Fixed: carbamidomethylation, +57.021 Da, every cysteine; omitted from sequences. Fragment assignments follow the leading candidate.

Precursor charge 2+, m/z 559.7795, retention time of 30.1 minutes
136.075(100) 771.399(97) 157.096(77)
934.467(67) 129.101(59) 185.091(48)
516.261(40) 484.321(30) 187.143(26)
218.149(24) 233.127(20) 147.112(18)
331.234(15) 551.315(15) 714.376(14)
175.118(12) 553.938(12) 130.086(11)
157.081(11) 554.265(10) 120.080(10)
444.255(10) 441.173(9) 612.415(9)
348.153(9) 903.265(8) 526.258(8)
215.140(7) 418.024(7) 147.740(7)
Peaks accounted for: {"136.075": "imm. Y", "771.399": "y7", "157.096": "a2", "934.467": "y8", "129.101": "y1-H2O", "185.091": "b2", "516.261": "y9++", "218.149": "y2", "147.112": "y1", "331.234": "y3", "551.315": "y5", "714.376": "y6", "130.086": "y1-NH3", "441.173": "YGYG internal", "348.153": "b3"}
Best candidate: SPYGYGYIAK (confidence 99%)
Chemical formula: C54H75N11O15; Error: +0.0 ppm; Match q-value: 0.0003; Measured neutral mass: 1117.544 Da

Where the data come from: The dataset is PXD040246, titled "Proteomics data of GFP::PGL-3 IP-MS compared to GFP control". The biological material was derived from Caenorhabditis elegans. Peptides were generated by digestion with trypsin. Run on Orbitrap Exploris 480, fragmented with HCD.